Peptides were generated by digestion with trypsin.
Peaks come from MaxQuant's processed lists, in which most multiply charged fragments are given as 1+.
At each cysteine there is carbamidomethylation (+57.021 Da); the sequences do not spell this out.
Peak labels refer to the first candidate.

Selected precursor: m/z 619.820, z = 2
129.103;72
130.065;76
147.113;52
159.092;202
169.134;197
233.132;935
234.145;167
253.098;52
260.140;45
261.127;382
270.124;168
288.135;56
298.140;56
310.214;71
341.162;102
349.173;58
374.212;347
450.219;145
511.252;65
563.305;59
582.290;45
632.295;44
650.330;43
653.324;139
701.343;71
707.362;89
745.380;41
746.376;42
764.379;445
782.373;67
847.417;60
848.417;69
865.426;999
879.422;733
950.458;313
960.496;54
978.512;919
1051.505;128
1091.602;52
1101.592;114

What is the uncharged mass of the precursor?
The expression (m/z − 1.00728) × 2 evaluates to 1237.625 Da.

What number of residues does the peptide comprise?
Residue count: 12.

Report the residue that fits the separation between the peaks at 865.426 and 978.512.
Difference 113.086, in line with leucine or isoleucine (L/I) (residue mass 113.084).

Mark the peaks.
865.43 is y9+; 233.13 is a2+; 978.51 is y10+; 764.38 is y8+; 261.13 is b2+; 374.21 is b3+; 234.15 is y2+; 450.22 is y4+; 707.36 is y7+; 129.10 is y1-H2O+; 310.21 is b3-CH4SO+; 847.42 is y9-H2O+; 563.31 is y5+; 349.17 is y3+; 960.50 is y10-H2O+; 1091.60 is y11+; 147.11 is y1+; 746.38 is y8-H2O+

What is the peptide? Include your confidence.
M[+15.9949]IITGGSLTDSK
How sure: 0.99

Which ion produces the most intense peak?
Peak at m/z 865.426, assigned y9+: the last 9 residues (TGGSLTDSK), charge 1+.

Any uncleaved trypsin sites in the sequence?
Missed cleavages: none.